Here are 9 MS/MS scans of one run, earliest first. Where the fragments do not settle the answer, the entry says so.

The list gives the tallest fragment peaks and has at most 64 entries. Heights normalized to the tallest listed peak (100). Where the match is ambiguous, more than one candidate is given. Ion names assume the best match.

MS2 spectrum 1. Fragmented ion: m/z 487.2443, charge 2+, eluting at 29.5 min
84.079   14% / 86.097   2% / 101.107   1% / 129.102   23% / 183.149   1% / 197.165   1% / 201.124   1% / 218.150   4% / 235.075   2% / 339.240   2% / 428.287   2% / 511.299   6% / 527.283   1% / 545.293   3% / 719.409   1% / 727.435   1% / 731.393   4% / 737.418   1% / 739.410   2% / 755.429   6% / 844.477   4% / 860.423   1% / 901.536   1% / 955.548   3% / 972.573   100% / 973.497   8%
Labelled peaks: none
Likeliest peptide: no confident match
Some peaks fit a peptide that may have been co-isolated: KLDSTPLKA (2+, m/z 486.79): y2 at 218.150, y4 at 428.287, b5 at 545.293, y7 at 731.393, b7 at 755.429, y8 at 844.477

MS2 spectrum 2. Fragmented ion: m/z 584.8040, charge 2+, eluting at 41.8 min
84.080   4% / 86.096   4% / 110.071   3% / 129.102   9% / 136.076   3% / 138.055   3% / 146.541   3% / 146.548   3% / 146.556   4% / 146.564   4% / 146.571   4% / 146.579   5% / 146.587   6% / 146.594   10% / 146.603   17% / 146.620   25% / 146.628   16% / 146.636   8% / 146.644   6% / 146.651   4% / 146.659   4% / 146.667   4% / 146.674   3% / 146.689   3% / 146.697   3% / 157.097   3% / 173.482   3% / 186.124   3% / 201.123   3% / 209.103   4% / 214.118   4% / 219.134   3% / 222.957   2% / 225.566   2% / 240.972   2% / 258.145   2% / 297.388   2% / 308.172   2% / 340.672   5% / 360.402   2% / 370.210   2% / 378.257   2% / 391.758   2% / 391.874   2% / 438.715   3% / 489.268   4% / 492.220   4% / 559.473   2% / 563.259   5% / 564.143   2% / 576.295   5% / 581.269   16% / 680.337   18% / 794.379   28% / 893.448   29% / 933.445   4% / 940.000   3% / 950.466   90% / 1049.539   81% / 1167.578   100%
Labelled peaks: y2 +VT at 219.134, y5 +NVG at 489.268, b2 +HA at 209.103, b3 +V at 308.172, b6 +DSA at 581.269, b7 +V at 680.337, b7^2 at 340.672, b8 +N at 794.379, b9 +V at 893.448, b10 +G at 950.466, b11 +V at 1049.539, y2-H2O at 201.123, y3-H2O at 258.145, b5-H2O at 492.220, b6-H2O at 563.259, b9-NH3^2 at 438.715, b10-NH3 at 933.445, int. VG-CO at 129.102, int. VG at 157.097, int. VN-CO at 186.124, int. VN at 214.118, int. VNVG at 370.210, imm(H) at 110.071
Likeliest peptide: HAVDSAVNVGVT
Assignment confidence: almost certain
Elemental formula: C49H81N15O18
Calculated monoisotopic mass: 1167.5884 Da
Stretches of unproven order: H1-A2, D4-A6

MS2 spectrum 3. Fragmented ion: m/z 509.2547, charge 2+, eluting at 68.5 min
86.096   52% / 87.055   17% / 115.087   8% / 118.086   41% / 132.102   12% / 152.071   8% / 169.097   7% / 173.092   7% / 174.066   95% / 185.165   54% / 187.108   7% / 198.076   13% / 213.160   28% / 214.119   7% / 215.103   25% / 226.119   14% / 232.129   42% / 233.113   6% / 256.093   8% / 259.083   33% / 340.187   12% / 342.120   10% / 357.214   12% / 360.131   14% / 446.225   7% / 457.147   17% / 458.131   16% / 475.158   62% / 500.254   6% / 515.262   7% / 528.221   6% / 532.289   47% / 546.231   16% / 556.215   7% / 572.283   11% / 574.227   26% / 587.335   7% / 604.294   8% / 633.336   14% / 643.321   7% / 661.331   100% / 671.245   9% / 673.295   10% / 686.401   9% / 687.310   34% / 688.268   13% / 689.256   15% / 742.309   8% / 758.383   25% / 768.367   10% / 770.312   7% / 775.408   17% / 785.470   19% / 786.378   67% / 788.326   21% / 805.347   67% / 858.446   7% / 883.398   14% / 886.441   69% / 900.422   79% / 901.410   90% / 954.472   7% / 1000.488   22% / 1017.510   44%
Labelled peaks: y1 +V at 118.086, y2 +N at 232.129, b6 at 687.310, b7 +V at 786.378, b8 +N at 900.422, y2-H2O at 214.119, y2-NH3 at 215.103, b3-H2O at 256.093, b7-H2O at 768.367, b8-NH3 at 883.398, a7 at 758.383, imm(L/I) at 86.096, imm(N) at 87.055
Likeliest peptide: SADHLYVNV
Assignment confidence: more likely than not

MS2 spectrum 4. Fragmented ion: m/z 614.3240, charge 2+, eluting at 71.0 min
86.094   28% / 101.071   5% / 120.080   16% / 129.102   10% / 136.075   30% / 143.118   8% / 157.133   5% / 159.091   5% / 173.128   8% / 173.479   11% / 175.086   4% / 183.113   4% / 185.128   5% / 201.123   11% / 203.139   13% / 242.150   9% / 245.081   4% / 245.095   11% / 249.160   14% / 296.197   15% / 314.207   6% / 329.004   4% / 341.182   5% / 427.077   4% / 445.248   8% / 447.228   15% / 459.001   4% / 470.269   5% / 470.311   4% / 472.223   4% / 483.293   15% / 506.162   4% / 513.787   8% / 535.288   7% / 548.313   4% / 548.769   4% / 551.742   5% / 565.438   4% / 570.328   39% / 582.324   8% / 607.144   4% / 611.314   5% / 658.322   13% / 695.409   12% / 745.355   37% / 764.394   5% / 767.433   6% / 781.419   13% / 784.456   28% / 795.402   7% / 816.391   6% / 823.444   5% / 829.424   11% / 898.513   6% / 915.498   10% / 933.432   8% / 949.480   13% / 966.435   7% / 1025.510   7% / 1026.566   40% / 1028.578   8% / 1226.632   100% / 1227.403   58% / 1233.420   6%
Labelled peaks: y2 +LA at 203.139, y4 +PM(+15.99) at 447.228, y6 +PN at 658.322, y7 +S at 745.355, y8 +A at 816.391, b5 at 483.293, b6 +S at 570.328, b8 +PN at 781.419, b10 +PM(+15.99) at 1025.510, y2-H2O at 185.128, b8-NH3 at 764.394, a2 at 143.118, prec-CH4SO^2 at 582.324, int. NPM(+15.99)L at 472.223, imm(L/I) at 86.094, imm(Q) at 101.071
Likeliest peptide: GILQASPNPM(+15.99)LA
Assignment confidence: highly likely
Elemental formula: C53H90N14O17S
Calculated monoisotopic mass: 1226.6329 Da
Stretches of unproven order: G1-Q4, P7-N8, P9-M10, L11-A12

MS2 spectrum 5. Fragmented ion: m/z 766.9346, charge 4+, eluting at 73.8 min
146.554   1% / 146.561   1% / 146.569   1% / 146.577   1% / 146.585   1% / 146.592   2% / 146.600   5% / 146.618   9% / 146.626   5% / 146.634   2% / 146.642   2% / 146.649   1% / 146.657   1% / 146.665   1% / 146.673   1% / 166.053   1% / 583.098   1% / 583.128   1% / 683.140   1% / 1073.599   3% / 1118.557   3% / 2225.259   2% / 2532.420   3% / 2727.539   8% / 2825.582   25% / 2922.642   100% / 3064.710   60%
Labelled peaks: none
Likeliest peptide: no reliable match

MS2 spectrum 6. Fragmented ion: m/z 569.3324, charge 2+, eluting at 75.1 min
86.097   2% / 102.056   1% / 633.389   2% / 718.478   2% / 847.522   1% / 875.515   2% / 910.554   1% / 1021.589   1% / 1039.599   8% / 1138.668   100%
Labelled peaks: none
Likeliest peptide: not identified

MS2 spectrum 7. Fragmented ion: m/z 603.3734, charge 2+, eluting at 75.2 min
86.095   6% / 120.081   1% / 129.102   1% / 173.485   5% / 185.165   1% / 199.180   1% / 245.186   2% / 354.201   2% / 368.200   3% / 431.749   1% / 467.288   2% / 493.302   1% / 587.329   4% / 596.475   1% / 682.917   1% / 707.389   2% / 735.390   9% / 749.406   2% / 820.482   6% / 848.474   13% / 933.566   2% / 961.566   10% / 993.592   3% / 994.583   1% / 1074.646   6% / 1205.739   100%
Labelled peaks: none
Likeliest peptide: none found

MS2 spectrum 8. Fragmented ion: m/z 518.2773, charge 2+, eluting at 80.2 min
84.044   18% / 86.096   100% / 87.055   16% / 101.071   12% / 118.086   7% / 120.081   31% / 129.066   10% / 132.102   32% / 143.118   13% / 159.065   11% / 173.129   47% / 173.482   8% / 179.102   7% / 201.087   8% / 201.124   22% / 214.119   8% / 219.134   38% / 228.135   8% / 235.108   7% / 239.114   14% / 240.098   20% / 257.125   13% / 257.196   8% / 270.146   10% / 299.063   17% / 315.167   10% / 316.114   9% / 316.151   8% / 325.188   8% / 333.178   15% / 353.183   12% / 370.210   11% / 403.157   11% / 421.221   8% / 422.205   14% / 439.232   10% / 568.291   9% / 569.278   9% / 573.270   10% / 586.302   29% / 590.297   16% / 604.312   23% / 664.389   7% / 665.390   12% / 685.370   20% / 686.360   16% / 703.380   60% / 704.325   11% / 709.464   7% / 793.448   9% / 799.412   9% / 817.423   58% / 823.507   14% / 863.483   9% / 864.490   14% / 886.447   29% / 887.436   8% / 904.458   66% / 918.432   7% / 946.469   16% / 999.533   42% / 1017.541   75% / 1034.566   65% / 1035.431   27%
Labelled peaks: y1 +I at 132.102, y2 +S at 219.134, y3 +N at 333.178, b2 +QQ at 257.125, b3 +I at 370.210, b5 +SF at 604.312, b6 +V at 703.380, b7 +N at 817.423, b8 +S at 904.458, y2-H2O at 201.124, y3-H2O at 315.167, y3-NH3 at 316.151, b2-H2O at 239.114, b2-NH3 at 240.098, b3-NH3 at 353.183, b4-H2O at 439.232, b5-H2O at 586.302, b6-H2O at 685.370, b7-H2O at 799.412, b8-H2O at 886.447, b8-NH3 at 887.436, a1 at 101.071, int. VN at 214.119, int. SF at 235.108, imm(Q-NH3) at 84.044, imm(L/I) at 86.096, imm(N) at 87.055, imm(F) at 120.081
Likeliest peptide: QQISFVNSI
Assignment confidence: almost certain
Elemental formula: C46H74N12O15
Calculated monoisotopic mass: 1034.5397 Da
Stretches of unproven order: S4-F5

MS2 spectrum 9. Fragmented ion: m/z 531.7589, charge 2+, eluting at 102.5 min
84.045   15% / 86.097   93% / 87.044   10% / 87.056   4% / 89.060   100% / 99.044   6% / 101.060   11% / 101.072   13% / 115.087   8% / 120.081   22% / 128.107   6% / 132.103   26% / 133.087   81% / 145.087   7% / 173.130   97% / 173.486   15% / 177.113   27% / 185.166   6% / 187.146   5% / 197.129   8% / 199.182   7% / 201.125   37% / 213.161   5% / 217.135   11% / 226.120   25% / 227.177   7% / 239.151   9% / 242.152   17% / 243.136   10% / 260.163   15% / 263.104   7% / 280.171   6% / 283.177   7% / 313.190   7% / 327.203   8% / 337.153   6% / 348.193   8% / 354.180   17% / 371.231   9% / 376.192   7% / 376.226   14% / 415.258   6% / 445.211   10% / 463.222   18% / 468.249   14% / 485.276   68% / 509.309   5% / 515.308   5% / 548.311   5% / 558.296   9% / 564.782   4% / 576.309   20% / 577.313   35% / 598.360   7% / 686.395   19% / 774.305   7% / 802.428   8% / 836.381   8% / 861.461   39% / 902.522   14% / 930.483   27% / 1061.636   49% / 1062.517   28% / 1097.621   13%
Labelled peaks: none
Likeliest peptide: no reliable match

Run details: The sample derives from Homo sapiens. HLA-I complexes from SK-N-MC/HLA-A*02:01 cells were immunoprecipitated (bb7.2 then w6/32) and acid-eluted. Peptides were fractionated on monolithic C18 RP-HPLC into pools, then analysed label-free on an Orbitrap Fusion. The sample: run type: fraction series; strain: SK-N-MC expressing HLA-A*02:01; material: cells; health: Ewing sarcoma; treatment: untreated; extract: HLA class I peptides (bb7.2 immunoprecipitation); fraction: 3. These are peptides measured without any protease digest. The experiment used Orbitrap Fusion as its mass spectrometer.